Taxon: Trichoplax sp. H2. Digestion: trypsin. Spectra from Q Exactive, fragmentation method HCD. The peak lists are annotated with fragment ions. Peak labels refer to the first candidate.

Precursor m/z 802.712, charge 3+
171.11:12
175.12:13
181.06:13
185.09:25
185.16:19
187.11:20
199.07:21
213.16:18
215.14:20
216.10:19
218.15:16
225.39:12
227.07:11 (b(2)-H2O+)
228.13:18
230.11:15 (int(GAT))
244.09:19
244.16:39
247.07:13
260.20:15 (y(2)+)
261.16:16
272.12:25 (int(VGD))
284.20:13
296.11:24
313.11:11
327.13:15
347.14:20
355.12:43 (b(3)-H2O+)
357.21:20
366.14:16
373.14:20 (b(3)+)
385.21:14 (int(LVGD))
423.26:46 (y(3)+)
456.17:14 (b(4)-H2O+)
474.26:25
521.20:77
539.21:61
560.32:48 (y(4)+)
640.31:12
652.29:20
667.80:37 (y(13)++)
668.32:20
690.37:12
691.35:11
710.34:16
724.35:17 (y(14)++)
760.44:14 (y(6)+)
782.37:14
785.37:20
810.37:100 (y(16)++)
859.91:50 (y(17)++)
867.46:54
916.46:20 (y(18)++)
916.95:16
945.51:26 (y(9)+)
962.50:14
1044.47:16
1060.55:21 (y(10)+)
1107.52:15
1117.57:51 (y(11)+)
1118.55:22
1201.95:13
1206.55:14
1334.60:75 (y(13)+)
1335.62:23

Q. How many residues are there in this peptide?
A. Number of residues: 23.

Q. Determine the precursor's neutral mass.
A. Mass (neutral) 2405.114 Da, computed as (m/z − 1.00728) × 3.

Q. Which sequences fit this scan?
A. EDQTTLVGDIGC(cam)GDGGATVHYLK
Assignment confidence: near certain, 99%

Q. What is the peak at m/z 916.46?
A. Peak at m/z 916.46, assigned y(18)++: the last 18 residues (LVGDIGCGDGGATVHYLK), charge 2+.

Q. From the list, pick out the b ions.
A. b3.

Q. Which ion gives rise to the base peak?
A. The annotation at m/z 810.37 is y(16)++, which stands for the last 16 residues (GDIGCGDGGATVHYLK), charge 2+.